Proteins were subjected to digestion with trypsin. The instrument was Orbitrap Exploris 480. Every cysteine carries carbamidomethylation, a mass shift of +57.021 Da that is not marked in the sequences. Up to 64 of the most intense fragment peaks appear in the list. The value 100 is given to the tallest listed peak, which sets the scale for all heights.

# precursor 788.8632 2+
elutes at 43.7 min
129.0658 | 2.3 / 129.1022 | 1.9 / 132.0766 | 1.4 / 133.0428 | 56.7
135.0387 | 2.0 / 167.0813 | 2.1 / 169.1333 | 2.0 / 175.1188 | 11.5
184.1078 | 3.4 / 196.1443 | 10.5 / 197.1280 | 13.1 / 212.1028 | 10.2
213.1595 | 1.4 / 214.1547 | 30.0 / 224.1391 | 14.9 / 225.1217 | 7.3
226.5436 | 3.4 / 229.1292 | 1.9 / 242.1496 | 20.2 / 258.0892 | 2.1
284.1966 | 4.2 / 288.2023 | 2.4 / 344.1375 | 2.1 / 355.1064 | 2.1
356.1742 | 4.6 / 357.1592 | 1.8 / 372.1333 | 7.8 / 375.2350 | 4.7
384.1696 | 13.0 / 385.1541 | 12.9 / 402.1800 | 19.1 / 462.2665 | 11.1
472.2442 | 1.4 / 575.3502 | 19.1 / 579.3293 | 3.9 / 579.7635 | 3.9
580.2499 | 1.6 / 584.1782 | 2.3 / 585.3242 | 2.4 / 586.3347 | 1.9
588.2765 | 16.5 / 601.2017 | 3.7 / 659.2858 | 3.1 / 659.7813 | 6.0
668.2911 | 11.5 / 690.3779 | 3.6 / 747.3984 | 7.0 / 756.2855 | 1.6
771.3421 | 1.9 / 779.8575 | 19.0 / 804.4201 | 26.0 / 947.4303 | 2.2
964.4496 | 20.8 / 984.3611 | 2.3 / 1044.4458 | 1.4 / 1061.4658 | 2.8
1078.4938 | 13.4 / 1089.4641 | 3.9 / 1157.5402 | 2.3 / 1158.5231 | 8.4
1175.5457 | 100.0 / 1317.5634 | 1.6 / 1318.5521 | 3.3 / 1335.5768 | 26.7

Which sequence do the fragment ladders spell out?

The precursor ion at m/z 788.8632 carries charge 2+, so its neutral mass is 1575.712 Da.

y ladder, starting at 19.018 for water plus a proton, read from the C-terminus:
y1 175.1188: +156.1010 = R
y2 288.2023: +113.0835 = L/I
y3 375.2350: +87.0327 = S
y4 462.2665: +87.0315 = S
y5 575.3502: +113.0837 = L/I
y6 690.3779: +115.0277 = D
y7 747.3984: +57.0205 = G
y8 804.4201: +57.0217 = G
y9 964.4496: +160.0295 = C(+57.02)
y10 1078.4938: +114.0442 = N
y11 1175.5457: +97.0519 = P
y12 1335.5768: +160.0311 = C(+57.02)
Delta (MH+ - last y): 241.14 = a mass that would fit L/I + Q

b ions: N-terminus first, starting mass one proton (1.007):
b2 242.1496: +241.1423 = a mass that would fit L/I + Q
b3 402.1800: +160.0304 = C(+57.02)

The steps fix [gap 241.1423]CPNCGGDLSSLR, where a mass stands for residues that they leave open. I and L are not distinguished.

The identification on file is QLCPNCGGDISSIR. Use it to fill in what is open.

Gap 241.1423 -> QL (241.143)
Peptide mass: 1575.713 Da (calculated).

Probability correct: 0.99
Peak annotations:
| m/z | ion |
|---|---|
| 133.0428 | immonium C(cam) |
| 175.1188 | y1 |
| 184.1078 | internal PN-28 |
| 212.1028 | internal PN |
| 214.1547 | a2 |
| 224.1391 | b2-18 |
| 225.1217 | b2-17 |
| 242.1496 | b2 |
| 258.0892 | internal CP |
| 288.2023 | y2 |
| 372.1333 | internal CPN |
| 375.2350 | y3 |
| 384.1696 | b3-18 |
| 385.1541 | b3-17 |
| 402.1800 | b3 |
| 462.2665 | y4 |
| 575.3502 | y5 |
| 579.7635 | y11-17^2+ |
| 588.2765 | y11^2+ |
| 601.2017 | internal PNCGGD |
| 659.2858 | y12-18^2+ |
| 659.7813 | y12-17^2+ |
| 668.2911 | y12^2+ |
| 690.3779 | y6 |
| 747.3984 | y7 |
| 756.2855 | b6-17 |
| 779.8575 | precursor-18^2+ |
| 804.4201 | y8 |
| 947.4303 | y9-17 |
| 964.4496 | y9 |
| 984.3611 | b9-18 |
| 1061.4658 | y10-17 |
| 1078.4938 | y10 |
| 1157.5402 | y11-18 |
| 1158.5231 | y11-17 |
| 1175.5457 | y11 |
| 1317.5634 | y12-18 |
| 1318.5521 | y12-17 |
| 1335.5768 | y12 |